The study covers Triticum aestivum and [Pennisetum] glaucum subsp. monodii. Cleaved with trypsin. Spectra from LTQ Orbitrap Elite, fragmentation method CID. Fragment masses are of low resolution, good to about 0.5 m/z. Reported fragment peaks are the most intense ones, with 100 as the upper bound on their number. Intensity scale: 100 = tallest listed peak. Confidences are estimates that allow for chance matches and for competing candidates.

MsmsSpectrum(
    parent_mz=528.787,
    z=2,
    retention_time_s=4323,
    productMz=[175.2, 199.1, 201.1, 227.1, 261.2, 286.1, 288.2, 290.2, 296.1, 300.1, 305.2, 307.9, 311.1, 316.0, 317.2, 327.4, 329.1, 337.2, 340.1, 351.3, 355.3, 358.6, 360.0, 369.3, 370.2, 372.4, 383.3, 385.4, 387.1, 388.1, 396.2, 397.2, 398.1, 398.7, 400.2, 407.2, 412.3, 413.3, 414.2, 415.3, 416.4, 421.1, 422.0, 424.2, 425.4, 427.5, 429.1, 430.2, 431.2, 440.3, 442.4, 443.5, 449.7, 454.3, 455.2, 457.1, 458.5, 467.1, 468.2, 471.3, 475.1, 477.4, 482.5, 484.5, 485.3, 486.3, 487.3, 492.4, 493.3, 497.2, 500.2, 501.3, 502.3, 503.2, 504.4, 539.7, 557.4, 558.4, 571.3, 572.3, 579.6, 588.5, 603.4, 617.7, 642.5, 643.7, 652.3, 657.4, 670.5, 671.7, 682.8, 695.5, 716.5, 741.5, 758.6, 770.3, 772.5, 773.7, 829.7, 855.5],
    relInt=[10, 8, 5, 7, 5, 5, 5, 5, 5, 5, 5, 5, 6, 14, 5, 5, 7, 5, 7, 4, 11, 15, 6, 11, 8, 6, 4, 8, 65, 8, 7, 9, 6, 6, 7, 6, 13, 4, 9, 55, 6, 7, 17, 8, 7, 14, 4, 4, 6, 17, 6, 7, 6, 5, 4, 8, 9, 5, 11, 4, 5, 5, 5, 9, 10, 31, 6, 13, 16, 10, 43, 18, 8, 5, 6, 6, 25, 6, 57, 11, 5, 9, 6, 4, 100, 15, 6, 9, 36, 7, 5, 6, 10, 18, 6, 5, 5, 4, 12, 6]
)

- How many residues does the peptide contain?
  10 amino acid residues.

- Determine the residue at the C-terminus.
  Arginine, R.

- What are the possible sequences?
  SDLVAALPDR
Certainty: 0.99
Not ruled out: none found

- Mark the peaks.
  175.2 y1+
290.2 y2+
387.1 y3+
500.2 y4+
571.3 y5+
642.5 y6+
741.5 y7+
485.3 y9++
415.3 b4+
486.3 b5+
557.4 b6+
670.5 b7+
397.2 b4-H2O+
468.2 b5-H2O+
288.2 a3+
388.1 y3+ isotope
416.4 b4+ isotope
487.3 b5+ isotope
501.3 y4+ isotope
558.4 b6+ isotope
572.3 y5+ isotope